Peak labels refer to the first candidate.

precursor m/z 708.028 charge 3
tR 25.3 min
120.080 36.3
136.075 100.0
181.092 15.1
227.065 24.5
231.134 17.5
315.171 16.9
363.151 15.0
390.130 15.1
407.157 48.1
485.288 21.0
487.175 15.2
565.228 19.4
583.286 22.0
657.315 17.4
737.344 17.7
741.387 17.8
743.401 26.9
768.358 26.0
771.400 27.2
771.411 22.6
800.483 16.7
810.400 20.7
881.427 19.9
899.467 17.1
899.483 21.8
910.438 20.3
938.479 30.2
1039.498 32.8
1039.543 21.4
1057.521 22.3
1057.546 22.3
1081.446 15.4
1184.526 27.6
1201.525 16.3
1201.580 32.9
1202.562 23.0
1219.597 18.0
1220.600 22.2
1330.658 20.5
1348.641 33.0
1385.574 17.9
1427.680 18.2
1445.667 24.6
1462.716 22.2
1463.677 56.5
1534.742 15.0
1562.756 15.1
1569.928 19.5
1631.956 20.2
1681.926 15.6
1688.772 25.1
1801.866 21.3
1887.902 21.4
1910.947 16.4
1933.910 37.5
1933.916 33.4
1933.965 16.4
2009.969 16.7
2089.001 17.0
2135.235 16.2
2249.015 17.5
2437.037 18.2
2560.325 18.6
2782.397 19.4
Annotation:
771.400,b7
899.467,b8 +Q
1057.521,b10 +GT
1220.600,b11 +Y
1348.641,b12 +Q
1463.677,b13 +D
1562.756,b14 +V
810.400,b15++ +G
910.438,b17++ +SL
1933.916,b18 +N
485.288,y5-H2O
227.065,b2-H2O
583.286,b5-H2O
881.427,b8-H2O
938.479,b9-H2O
1039.498,b10-H2O
1202.562,b11-H2O
1330.658,b12-H2O
1445.667,b13-H2O
1688.772,b16-H2O
1801.866,b17-H2O
743.401,a7
1534.742,a14
315.171,int SLN
407.157,int YQD
136.075,immonium Y
Suggested sequence: EDISRGLQGTYQDVGSLNIG
Estimated confidence: 0.99
Also possible: none
Molecular formula: C89H144N26O34; Matched intensity: 49%; Backbone bonds with an ion: 10 of 19; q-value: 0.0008; From protein: B-cell antigen receptor complex-associated protein alpha chain (CD79A, P11912); Order taken from the database: E1-L7, G9-T10, S16-L17, I19-G20

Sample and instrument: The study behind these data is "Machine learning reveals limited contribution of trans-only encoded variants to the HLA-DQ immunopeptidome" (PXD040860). The origin of the sample is Homo sapiens. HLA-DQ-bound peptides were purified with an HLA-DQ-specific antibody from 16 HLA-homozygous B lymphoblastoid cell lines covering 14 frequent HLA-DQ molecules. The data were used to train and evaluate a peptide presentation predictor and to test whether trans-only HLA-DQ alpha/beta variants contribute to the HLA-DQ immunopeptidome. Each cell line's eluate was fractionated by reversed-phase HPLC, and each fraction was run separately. Was there a digestion step? No, the peptides were measured without protease treatment. MS instrument: TripleTOF 5600.